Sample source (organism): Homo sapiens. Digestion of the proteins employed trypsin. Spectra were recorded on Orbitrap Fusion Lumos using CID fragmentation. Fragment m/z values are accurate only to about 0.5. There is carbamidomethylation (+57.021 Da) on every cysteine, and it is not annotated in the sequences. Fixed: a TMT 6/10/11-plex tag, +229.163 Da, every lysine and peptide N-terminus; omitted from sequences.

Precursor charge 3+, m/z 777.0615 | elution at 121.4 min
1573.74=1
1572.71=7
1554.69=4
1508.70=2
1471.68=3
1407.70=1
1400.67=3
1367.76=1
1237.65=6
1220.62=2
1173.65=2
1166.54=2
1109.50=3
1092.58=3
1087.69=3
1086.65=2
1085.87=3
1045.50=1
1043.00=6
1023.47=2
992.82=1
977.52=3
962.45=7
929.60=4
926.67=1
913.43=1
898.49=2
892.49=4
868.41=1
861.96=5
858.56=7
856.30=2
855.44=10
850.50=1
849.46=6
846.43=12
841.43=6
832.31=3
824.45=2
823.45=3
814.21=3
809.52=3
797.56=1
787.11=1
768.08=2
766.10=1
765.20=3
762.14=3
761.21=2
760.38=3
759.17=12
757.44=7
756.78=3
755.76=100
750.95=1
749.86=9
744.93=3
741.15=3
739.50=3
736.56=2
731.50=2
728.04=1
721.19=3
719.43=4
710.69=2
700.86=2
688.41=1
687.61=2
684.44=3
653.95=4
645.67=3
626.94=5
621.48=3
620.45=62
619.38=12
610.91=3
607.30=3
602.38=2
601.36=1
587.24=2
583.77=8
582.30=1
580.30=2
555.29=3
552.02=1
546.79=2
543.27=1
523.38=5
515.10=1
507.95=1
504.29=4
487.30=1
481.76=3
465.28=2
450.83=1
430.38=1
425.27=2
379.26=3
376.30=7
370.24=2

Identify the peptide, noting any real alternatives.
DM(+15.99)DNQIFGAYATHPFK
Estimated probability: 99%
Competing matches: none close

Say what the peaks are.
y1	376.30
y2	523.38
y3	620.45
y4	757.44
y4^2	379.26
y5	858.56
y6	929.60
y6^2	465.28
y10	1367.76
y10^2	684.44
y11^2	741.15
y13^2	861.96
b3	607.30
b5	849.46
b6	962.45
b7	1109.50
b8	1166.54
b8^2	583.77
b9	1237.65
b9^2	619.38
b10	1400.67
b10^2	700.86
b11	1471.68
b11^2	736.56
b12	1572.71
b13^2	855.44
b15^2	977.52
y4-H2O	739.50
b13-H2O^2	846.43
y3+i	621.48
b5+i	850.50
b12+i	1573.74

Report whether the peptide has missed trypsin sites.
Missed sites: 0.

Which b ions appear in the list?
b3, b5, b6, b7, b8, b9, b10, b11, b12, b13 and b15.

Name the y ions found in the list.
y1, y2, y3, y4, y5, y6, y10, y11 and y13.